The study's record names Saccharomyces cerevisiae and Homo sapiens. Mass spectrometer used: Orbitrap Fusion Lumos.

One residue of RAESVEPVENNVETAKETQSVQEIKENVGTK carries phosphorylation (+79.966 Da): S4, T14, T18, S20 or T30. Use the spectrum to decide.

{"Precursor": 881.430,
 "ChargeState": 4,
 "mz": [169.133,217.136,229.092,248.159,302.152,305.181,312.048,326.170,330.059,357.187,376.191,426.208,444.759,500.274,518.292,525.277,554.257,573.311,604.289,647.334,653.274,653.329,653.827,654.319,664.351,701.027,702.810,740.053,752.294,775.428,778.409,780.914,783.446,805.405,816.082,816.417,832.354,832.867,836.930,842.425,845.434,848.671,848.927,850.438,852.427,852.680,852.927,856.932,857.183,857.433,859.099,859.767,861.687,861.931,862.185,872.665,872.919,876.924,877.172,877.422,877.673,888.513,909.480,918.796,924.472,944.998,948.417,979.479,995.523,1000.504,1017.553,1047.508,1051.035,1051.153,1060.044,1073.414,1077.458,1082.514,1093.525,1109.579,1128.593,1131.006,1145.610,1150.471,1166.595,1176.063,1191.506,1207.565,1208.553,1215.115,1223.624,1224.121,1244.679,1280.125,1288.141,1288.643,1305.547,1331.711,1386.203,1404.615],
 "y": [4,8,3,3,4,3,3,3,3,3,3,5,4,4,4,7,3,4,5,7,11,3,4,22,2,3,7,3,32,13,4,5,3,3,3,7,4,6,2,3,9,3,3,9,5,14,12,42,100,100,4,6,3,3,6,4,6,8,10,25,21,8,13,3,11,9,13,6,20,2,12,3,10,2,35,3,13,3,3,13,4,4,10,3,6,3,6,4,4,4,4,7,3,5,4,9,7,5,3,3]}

Compatible with b6 at 752.294, y18^2+ at 995.523 and y19^2+ at 1060.044: S4. Not compatible: T14. b6 at 752.294, y18^2+ at 995.523 and y19^2+ at 1060.044 can be explained by S4 but not by T18. S4 fits b6 at 752.294, y18^2+ at 995.523 and y19^2+ at 1060.044; the alternative, S20, fails to. The modified site is S4, giving RAES[Phospho]VEPVENNVETAKETQSVQEIKENVGTK.

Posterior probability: 0.99
Explained peaks: y2 248.159; y3 305.181; y5 518.292; y6 647.334; y7 775.428; y8 888.513; y8^2+ 444.759; y9 1017.553; y10 1145.610; y10^2+ 573.311; y11 1244.679; y12 1331.711; y14^2+ 780.914; y15^2+ 845.434; y16^2+ 909.480; y17^2+ 944.998; y18^2+ 995.523; y19^2+ 1060.044; y20^2+ 1109.579; y20^3+ 740.053; y21^2+ 1166.595; y22^2+ 1223.624; y22^3+ 816.082; y23^2+ 1288.141; y23^3+ 859.099; y25^2+ 1386.203; y25^3+ 924.472; y27^3+ 1000.504; b3 357.187; b6 752.294; b8 948.417; b9 1077.458; b10 1191.506; b11 1305.547; b11^2+ 653.274; b12 1404.615; b12^2+ 702.810; y10-NH3 1128.593; y19-H2O^2+ 1051.035; y22-NH3^2+ 1215.115; b4-H3PO4 426.208; b5-H3PO4 525.277; b6-H3PO4 654.319; b7-H3PO4^2+ 376.191; b8-H3PO4 850.438; b9-H3PO4 979.479; b10-H3PO4 1093.525; b11-H3PO4 1207.565; b11-H3PO4^2+ 604.289; b12-H3PO4^2+ 653.827; b19-H3PO4^2+ 1047.508; b20-H2O^2+ 1131.006; precursor-H3PO4^4+ 856.932; precursor-H2O^4+ 876.924; precursor-NH3^4+ 877.172; internal NN 229.092; internal VEP 326.170; internal EIKE 500.274; internal PVENN 554.257; internal PVENNV 653.329; y22^3+ M+1 816.417; precursor-H3PO4^4+ M+1 857.183; precursor-H3PO4^4+ M+2 857.433; precursor-NH3^4+ M+1 877.422; precursor-NH3^4+ M+2 877.673; b11-H3PO4 M+1 1208.553; y22^2+ M+1 1224.121; y23^2+ M+1 1288.643